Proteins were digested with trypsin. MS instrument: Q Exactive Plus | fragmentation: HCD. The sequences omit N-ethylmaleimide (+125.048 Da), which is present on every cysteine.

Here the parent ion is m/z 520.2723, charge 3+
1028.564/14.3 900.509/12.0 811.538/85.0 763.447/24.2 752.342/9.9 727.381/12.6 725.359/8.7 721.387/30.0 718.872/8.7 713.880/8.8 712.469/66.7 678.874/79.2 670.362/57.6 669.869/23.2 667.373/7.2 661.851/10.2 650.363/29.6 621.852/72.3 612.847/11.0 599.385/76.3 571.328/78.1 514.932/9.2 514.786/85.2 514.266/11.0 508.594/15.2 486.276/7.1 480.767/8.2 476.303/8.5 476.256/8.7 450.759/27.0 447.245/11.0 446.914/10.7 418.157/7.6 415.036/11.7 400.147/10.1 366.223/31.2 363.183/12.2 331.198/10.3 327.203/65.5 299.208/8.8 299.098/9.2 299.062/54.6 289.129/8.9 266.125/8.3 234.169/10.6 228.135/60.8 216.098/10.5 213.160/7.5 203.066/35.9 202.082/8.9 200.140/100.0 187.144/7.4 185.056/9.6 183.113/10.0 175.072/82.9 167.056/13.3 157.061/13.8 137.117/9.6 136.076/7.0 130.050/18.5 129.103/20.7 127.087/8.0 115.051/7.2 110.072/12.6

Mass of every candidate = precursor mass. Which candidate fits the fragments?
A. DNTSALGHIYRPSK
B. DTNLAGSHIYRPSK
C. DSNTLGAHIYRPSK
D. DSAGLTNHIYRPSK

Candidate C. The matched b and y ions number 7 for A, 5 for B, 13 for C and 7 for D.

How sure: high
Peak identities:
331.198 y3+
650.363 y5+
763.447 y6+
900.509 y7+
450.759 y7++
486.276 y8++
1028.564 y9+
514.786 y9++
571.328 y10++
621.852 y11++
678.874 y12++
203.066 b2+
418.157 b4+
129.103 y1-H2O+
612.847 y11-H2O++
669.869 y12-H2O++
670.362 y12-NH3++
713.880 y13-NH3++
185.056 b2-H2O+
299.098 b3-H2O+
400.147 b4-H2O+
175.072 a2+
514.266 parent-H2O+++
202.082 internal SN
216.098 internal NT
266.125 internal GAH
110.072 H immonium
136.076 Y immonium